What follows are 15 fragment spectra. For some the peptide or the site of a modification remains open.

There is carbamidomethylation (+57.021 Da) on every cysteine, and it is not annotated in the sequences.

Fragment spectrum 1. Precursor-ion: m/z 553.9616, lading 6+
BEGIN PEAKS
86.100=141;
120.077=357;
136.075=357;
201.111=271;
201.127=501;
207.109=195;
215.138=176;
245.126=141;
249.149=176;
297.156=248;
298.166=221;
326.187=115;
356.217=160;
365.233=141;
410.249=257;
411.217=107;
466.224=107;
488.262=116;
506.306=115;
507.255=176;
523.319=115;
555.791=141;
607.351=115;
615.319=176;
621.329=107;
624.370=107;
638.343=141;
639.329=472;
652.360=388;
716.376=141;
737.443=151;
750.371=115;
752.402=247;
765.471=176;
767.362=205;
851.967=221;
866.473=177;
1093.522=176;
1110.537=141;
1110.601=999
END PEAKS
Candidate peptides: {"DLPAQLLELYQQGFSLAALHPFVQPTHER": "60%"}
Peak identities:
201.127 → a2
639.329 → y5
136.075 → imm(Y)
297.156 → int(PAQ)
851.967 → y15++
507.255 → y8++
615.319 → y10-H2O++
1093.522 → y9-NH3
356.217 → int(LLE)
555.791 → y9++
638.343 → b6
716.376 → y12++
621.329 → b6-NH3

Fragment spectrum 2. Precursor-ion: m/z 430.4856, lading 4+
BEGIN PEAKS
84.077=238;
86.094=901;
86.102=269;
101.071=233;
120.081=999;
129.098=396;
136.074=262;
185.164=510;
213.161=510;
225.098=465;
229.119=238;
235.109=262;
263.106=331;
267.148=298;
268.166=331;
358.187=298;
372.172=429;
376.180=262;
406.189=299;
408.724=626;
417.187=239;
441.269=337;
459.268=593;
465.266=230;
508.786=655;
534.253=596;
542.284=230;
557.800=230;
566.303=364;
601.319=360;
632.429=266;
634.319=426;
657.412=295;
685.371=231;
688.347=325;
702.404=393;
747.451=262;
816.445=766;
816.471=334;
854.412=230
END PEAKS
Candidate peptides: {"IVIDFDSINSRPSQK": "90%"}
Modifications: none; Calculated monoisotopic mass: 1717.8999 Da; Precursor error: +7.8 ppm; Share of listed intensity explained: 51%; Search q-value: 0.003
Peak identities:
120.081 → imm(F)
86.094 → imm(L/I)
816.445 → y7
508.786 → y9++
408.724 → y7++
459.268 → y4
213.161 → b2
185.164 → a2
702.404 → y6
566.303 → y10++
441.269 → b4
688.347 → y12-H2O++
358.187 → int(NSR)
101.071 → imm(Q)
685.371 → y6-NH3
465.266 → y8++

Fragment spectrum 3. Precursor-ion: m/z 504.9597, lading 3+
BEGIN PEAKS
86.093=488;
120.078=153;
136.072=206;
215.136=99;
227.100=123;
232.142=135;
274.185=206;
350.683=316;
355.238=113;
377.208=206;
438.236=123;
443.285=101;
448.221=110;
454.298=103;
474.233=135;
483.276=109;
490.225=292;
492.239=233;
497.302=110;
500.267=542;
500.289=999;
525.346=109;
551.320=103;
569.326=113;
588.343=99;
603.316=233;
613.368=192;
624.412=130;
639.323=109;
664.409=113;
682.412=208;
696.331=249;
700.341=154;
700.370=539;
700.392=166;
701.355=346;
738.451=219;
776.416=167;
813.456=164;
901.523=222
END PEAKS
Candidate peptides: {"LSTAITLLPLEEGR": "90%"}
Modifications: none; Calculated monoisotopic mass: 1511.8559 Da; Precursor error: +0.9 ppm; Share of listed intensity explained: 25%; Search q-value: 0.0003
Peak identities:
700.370 → y6
350.683 → y6++
490.225 → y4
603.316 → y5
682.412 → b7-H2O
700.392 → y13++
813.456 → y7
232.142 → y2
569.326 → b6-H2O

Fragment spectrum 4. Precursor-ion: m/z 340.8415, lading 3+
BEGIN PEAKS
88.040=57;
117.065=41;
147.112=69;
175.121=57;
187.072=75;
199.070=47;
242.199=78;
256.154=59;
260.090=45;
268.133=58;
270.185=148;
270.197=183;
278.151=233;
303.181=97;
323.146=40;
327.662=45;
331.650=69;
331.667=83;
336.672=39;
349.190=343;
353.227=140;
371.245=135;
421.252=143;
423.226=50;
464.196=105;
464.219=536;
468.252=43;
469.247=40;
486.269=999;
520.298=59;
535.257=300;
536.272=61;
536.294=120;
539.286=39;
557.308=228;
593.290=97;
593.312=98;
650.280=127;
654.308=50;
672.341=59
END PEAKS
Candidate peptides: {"RLTDADAMK": "99%"}
Modifications: none; Calculated monoisotopic mass: 1019.5070 Da; Precursor error: -4.2 ppm; Share of listed intensity explained: 73%; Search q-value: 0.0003
Peak identities:
486.269 → b4
464.219 → y4
349.190 → y3
535.257 → y5
278.151 → y2
557.308 → b5
270.197 → b2
353.227 → b3-H2O
371.245 → b3
650.280 → y6
242.199 → a2
187.072 → int(DA)
147.112 → y1
672.341 → b6
268.133 → y5++
88.040 → imm(D)
654.308 → b6-H2O
327.662 → b6-H2O++
468.252 → b4-H2O
469.247 → b4-NH3
539.286 → b5-H2O
336.672 → b6++

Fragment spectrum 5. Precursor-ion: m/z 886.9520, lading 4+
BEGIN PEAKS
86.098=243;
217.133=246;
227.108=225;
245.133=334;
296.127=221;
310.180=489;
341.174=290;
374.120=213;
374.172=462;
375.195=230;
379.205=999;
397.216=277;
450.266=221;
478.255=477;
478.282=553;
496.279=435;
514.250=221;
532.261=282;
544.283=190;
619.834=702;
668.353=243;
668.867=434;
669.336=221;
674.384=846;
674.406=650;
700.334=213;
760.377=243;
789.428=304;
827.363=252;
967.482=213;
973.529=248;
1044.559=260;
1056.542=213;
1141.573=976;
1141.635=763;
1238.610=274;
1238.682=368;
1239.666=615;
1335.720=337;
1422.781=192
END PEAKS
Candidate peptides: {"[-17.0265]-QVVSVVQDEEVGLPFEASPESPPPASPDGVTEIR": "60%"}
Peak identities:
379.205 → b4-H2O
1141.573 → y11
674.384 → y6
619.834 → y12++
310.180 → b3
478.255 → y9-H2O++
374.172 → int(PFE)
496.279 → b5
1335.720 → y13
789.428 → y7
397.216 → b4
1044.559 → y10
86.098 → imm(L/I)
668.353 → y13++
514.250 → y10-NH3++
967.482 → b9
374.120 → int(DEE)

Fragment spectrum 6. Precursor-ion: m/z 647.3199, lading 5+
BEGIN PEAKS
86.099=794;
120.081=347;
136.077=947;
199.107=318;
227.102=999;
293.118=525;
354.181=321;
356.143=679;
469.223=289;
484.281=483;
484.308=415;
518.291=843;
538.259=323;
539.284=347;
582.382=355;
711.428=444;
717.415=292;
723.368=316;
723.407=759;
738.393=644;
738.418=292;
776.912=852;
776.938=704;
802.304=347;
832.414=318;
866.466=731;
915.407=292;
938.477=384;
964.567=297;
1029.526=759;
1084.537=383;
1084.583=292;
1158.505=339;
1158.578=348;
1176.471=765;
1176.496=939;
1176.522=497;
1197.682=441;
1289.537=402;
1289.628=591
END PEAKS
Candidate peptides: {"MGEDMHTIGFGIYEVPEELSGQTNIHLSK": "60%"}
Peak identities:
136.077 → imm(Y)
776.912 → y14++
86.099 → imm(L/I)
1176.471 → b11
484.281 → y4
711.428 → y6
1197.682 → y11
120.081 → imm(F)
802.304 → b7
1158.505 → b11-H2O
1084.583 → y10

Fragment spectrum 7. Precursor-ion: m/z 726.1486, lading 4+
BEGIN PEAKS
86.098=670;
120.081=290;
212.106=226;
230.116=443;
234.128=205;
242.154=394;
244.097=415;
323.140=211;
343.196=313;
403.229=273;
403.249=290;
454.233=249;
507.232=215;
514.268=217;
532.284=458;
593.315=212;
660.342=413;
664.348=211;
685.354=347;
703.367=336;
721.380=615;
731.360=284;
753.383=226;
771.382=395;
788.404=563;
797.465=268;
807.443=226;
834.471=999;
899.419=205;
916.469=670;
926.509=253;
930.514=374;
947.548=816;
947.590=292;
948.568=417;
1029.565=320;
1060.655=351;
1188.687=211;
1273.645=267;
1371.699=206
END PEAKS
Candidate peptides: {"EVLHNQLLLQTQLVDQLQQQEAQGK": "90%"}
Modifications: none; Calculated monoisotopic mass: 2900.5356 Da; Precursor error: +10.2 ppm; Share of listed intensity explained: 54%; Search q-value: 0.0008
Peak identities:
834.471 → b7
947.548 → b8
916.469 → y8
86.098 → imm(L/I)
721.380 → b6
788.404 → y7
532.284 → y5
660.342 → y6
771.382 → y7-NH3
930.514 → b8-NH3
703.367 → b6-H2O
1029.565 → y9
403.229 → y4
514.268 → y5-H2O
593.315 → b5
1188.687 → b10
1371.699 → y12

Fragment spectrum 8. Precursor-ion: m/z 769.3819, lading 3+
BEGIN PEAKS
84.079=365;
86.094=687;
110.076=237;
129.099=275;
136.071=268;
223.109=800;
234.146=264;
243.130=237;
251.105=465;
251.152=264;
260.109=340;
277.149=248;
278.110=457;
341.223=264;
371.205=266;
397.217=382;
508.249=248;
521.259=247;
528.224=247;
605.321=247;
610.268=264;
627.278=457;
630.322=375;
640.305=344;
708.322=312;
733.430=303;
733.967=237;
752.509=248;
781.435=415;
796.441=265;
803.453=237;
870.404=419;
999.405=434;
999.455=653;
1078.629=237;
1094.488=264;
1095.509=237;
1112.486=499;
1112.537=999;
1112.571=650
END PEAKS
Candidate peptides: {"SYYNVVLQNILETENEYSK": "60%"}
Peak identities:
223.109 → a2
86.094 → imm(L/I)
251.105 → b2
627.278 → b5
640.305 → y5
708.322 → b6-H2O
234.146 → y2
1094.488 → y9-H2O
508.249 → y4-H2O

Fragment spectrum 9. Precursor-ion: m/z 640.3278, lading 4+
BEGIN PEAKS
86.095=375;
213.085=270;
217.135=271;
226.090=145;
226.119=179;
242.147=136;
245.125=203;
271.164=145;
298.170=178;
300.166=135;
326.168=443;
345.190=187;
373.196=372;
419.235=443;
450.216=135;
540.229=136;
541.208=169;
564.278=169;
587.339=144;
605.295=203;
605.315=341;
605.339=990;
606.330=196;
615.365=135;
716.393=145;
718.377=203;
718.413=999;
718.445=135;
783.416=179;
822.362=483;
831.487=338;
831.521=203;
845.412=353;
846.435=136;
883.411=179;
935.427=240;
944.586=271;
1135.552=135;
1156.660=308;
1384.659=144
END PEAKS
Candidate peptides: {"LMQLTEEPQNSMPDIIIWMIR": "90%"}
Modifications: none; Calculated monoisotopic mass: 2557.2743 Da; Precursor error: +3.1 ppm; Share of listed intensity explained: 42%; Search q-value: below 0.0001
Peak identities:
718.413 → y5
419.235 → y3
86.095 → imm(L/I)
373.196 → b3
845.412 → b7
605.315 → y4
831.487 → y6
1156.660 → y9
217.135 → a2
944.586 → y7
345.190 → a3
226.119 → int(PQ)

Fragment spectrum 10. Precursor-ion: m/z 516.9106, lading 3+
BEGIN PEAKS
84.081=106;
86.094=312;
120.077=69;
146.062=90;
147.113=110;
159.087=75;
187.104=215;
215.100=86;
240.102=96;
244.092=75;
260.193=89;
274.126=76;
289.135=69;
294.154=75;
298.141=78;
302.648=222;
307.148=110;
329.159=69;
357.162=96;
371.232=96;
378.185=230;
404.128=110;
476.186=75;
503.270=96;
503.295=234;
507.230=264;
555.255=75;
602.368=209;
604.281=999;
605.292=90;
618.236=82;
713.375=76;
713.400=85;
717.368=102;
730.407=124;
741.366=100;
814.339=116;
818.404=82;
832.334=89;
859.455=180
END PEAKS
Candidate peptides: {"DVNECLTIPEACK": "99%"}
Modifications: only the fixed ones; Calculated monoisotopic mass: 1547.6960 Da; Precursor error: +9.0 ppm; Share of listed intensity explained: 61%; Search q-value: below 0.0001
Peak identities:
604.281 → y5
86.094 → imm(L/I)
507.230 → y4
378.185 → y3
302.648 → y5++
187.104 → a2
814.339 → b7-H2O
147.113 → y1
307.148 → y2
404.128 → int(NEC)
84.081 → imm(K-NH3)
717.368 → y6
832.334 → b7
215.100 → b2
618.236 → b5
818.404 → y7
298.141 → int(PEA)
274.126 → int(CL)
289.135 → y2-H2O

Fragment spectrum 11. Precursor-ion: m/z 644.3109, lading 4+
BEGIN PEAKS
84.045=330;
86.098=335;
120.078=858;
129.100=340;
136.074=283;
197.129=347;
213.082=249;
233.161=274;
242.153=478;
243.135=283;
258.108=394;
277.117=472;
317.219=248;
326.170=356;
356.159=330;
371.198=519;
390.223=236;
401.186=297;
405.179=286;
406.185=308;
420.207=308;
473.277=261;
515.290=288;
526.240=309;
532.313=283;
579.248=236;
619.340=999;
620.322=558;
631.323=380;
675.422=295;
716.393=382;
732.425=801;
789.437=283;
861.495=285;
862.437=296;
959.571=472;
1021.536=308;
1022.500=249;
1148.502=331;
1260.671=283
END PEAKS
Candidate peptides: {"LQEFQNFEQIFEECISQSAVK": "90%"}
Modifications: only the fixed ones; Calculated monoisotopic mass: 2573.2108 Da; Precursor error: +1.4 ppm; Share of listed intensity explained: 37%; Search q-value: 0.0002
Peak identities:
619.340 → y6
120.078 → imm(F)
732.425 → y7
371.198 → b3
242.153 → b2
86.098 → imm(L/I)
84.045 → imm(E-H2O)
515.290 → y5-NH3
405.179 → int(QEF)
532.313 → y5
317.219 → y3

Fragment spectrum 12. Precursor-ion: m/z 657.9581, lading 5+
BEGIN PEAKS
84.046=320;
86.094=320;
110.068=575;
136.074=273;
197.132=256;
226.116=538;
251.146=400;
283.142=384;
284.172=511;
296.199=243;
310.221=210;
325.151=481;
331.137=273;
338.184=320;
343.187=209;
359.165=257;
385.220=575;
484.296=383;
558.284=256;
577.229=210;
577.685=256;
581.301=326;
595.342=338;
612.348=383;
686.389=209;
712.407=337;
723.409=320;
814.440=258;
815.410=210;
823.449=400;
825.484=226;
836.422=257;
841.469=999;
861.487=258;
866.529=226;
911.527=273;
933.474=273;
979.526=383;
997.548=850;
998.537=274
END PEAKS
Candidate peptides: {"NEQFLSHLLLFLHLDSGVPQGVTQQVTHK": "60%"}
Peak identities:
997.548 → y9
385.220 → y3
284.172 → y2
823.449 → y7-H2O
283.142 → int(PQG)
612.348 → y5
84.046 → imm(E-H2O)
86.094 → imm(L/I)
338.184 → int(LSH)

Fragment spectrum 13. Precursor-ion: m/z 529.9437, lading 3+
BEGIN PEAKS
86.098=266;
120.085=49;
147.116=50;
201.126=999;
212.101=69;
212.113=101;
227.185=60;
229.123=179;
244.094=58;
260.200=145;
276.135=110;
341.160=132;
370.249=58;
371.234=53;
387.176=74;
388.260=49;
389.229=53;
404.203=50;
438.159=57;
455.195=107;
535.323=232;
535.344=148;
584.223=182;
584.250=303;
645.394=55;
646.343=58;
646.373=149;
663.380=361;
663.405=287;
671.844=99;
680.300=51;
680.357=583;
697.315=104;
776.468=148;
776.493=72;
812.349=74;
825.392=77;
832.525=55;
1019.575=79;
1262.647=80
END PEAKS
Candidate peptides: {"DIPNENELQFQIK": "99%"}
Modifications: none; Calculated monoisotopic mass: 1586.7940 Da; Precursor error: +9.6 ppm; Share of listed intensity explained: 66%; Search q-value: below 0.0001
Peak identities:
201.126 → a2
680.357 → y11++
663.380 → y5
86.098 → imm(L/I)
535.323 → y4
229.123 → b2
646.373 → y5-NH3
776.468 → y6
260.200 → y2
276.135 → int(QF)
455.195 → int(PNEN)
671.844 → y11-NH3++
1262.647 → y10
1019.575 → y8
812.349 → b7
244.094 → int(NE)
370.249 → y3-H2O
371.234 → y3-NH3
147.116 → y1
388.260 → y3

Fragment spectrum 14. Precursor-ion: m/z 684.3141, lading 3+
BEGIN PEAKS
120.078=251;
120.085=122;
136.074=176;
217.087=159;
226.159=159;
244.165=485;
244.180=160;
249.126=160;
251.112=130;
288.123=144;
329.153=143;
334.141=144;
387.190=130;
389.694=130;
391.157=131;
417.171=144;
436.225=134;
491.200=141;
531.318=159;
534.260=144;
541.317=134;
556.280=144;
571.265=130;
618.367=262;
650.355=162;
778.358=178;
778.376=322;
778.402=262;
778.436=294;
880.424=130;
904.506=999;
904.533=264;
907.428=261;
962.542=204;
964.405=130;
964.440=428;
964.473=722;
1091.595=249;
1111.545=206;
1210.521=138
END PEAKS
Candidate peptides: {"VADTFQDYFGECSEAAIK": "90%"}
Modifications: only the fixed ones; Calculated monoisotopic mass: 2049.8990 Da; Precursor error: +10.5 ppm; Share of listed intensity explained: 23%; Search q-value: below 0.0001
Peak identities:
964.440 → y9
778.376 → y7
907.428 → y8
136.074 → imm(Y)
531.318 → y5
288.123 → int(ADT)
334.141 → int(FGE)
534.260 → b5
387.190 → b4
389.694 → y7++

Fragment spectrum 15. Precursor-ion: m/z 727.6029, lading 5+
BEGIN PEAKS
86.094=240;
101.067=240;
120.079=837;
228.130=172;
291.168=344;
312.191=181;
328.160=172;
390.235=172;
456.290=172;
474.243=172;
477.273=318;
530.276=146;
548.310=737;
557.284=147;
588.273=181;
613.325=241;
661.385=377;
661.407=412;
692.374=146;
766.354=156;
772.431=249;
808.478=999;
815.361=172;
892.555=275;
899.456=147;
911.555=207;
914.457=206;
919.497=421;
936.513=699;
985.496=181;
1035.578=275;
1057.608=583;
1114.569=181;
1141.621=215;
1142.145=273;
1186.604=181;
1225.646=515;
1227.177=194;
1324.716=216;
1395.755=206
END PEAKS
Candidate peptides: {"AGLTLKPQTFPLTVTDRPVMDVAFVQFLASVSGK": "90%"}
Modifications: none; Calculated monoisotopic mass: 3632.9640 Da; Precursor error: +3.9 ppm; Share of listed intensity explained: 47%; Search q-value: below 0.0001
Peak identities:
120.079 → imm(F)
548.310 → y6
936.513 → y9
1057.608 → b10
919.497 → y9-NH3
661.385 → y7
291.168 → y3
477.273 → y5
1035.578 → y10
86.094 → imm(L/I)
1141.621 → b21++
312.191 → int(PLT)
390.235 → y4
456.290 → b5

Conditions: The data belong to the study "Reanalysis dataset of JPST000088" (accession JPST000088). Taxon: Homo sapiens. Raw data were re-searched with three search engines and a combined score under target-decoy FDR control. Runs are repeated analyses of the same fibroblast line, with no experimental groups. Protease used: trypsin. Instrument | TripleTOF 5600.